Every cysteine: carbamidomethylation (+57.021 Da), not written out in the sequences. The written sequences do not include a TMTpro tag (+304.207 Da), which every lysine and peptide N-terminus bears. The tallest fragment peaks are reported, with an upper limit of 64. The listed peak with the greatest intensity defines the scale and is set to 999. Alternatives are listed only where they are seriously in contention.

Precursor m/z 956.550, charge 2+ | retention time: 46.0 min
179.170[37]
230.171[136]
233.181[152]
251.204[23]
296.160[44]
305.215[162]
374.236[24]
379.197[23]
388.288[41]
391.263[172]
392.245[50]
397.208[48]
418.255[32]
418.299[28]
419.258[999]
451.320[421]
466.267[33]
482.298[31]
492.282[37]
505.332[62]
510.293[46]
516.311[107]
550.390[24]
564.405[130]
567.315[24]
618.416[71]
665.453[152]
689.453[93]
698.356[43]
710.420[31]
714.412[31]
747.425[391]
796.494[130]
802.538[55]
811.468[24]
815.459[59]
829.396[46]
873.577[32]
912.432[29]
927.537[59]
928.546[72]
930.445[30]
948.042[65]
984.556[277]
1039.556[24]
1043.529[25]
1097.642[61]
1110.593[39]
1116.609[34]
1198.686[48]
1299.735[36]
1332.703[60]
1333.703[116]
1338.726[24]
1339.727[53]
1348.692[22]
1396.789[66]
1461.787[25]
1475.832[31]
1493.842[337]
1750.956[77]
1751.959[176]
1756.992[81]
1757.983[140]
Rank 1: NPPTTIGMMTLK (confidence 0.99)
Intensity explained: 67% | Bond coverage: 11 of 11 | Protein match: Telomeric repeat-binding factor 2 (TERF2, Q15554) | Protein's organism: Homo sapiens
Ions assigned: 296.16: int PPT | 305.22: intact tag | 391.26: a1 | 397.21: int PPTT | 419.26: b1 | 451.32: y1 | 510.29: int PPTTI | 516.31: b2 | 564.41: y2 | 567.32: int PPTTIG | 665.45: y3 | 714.41: b4 | 747.43: y11^2 | 796.49: y4 | 815.46: b5 | 927.54: y5 | 928.55: b6 | 948.04: parent-17^2 | 984.56: y6 | 1097.64: y7 | 1116.61: b8 | 1198.69: y8 | 1299.74: y9 | 1348.69: b10 | 1396.79: y10 | 1461.79: b11 | 1475.83: y11-18 | 1493.84: y11

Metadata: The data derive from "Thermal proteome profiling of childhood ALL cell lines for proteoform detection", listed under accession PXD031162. Material from Homo sapiens was analysed. Sample details: material: cells; health: childhood B cell precursor acute lymphoblastic leukemia; extract: soluble protein after heat treatment; fraction: 56. Digestion protease: trypsin. Measured on Q Exactive HF (HCD).